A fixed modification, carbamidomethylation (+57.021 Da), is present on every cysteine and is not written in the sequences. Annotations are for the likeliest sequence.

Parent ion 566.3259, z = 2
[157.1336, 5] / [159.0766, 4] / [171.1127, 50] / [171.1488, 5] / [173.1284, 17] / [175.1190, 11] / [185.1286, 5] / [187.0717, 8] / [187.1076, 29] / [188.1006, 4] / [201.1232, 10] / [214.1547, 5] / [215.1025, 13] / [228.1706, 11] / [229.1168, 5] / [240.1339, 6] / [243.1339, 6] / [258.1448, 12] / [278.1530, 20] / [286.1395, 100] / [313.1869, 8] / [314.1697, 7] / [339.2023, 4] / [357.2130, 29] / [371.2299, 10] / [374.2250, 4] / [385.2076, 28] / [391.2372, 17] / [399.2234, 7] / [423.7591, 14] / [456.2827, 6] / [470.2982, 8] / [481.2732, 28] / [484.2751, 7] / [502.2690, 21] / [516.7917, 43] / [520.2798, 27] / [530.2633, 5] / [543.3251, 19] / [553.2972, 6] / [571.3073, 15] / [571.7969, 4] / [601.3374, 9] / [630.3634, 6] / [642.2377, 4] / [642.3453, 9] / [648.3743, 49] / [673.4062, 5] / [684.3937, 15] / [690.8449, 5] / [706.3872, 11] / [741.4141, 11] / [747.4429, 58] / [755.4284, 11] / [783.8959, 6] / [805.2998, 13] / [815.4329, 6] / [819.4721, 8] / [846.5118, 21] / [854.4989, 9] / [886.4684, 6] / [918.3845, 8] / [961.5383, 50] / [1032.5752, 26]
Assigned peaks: 159.08 (int. AD-CO); 171.11 (b2); 187.07 (int. AD); 187.11 (int. DV-CO); 215.10 (int. DV); 228.17 (int. VK); 243.13 (int. EL); 258.14 (a3); 278.15 (y2); 286.14 (b3); 314.17 (int. DVV); 357.21 (a4); 371.23 (int. KEL); 374.23 (y6++); 385.21 (b4); 391.24 (y3); 423.76 (y7++); 456.28 (a5); 470.30 (int. VKEL); 481.27 (y8++); 484.28 (b5); 502.27 (y4-H2O); 516.79 (y9++); 520.28 (y4); 630.36 (y5-H2O); 648.37 (y5); 741.41 (b7); 747.44 (y6); 846.51 (y7); 854.50 (b8); 961.54 (y8); 1032.58 (y9)
Match: VADVVKELMK (prob. 0.99)
PTMs: none
Taxon: Ruegeria pomeroyi
Residues whose order the peaks leave open: M9-K10

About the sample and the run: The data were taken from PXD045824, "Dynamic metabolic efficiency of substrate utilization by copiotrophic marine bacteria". Species in the dataset: Alteromonas macleodii and Ruegeria pomeroyi DSS-3. enzyme=trypsin. Acquisition instrument: Orbitrap Fusion.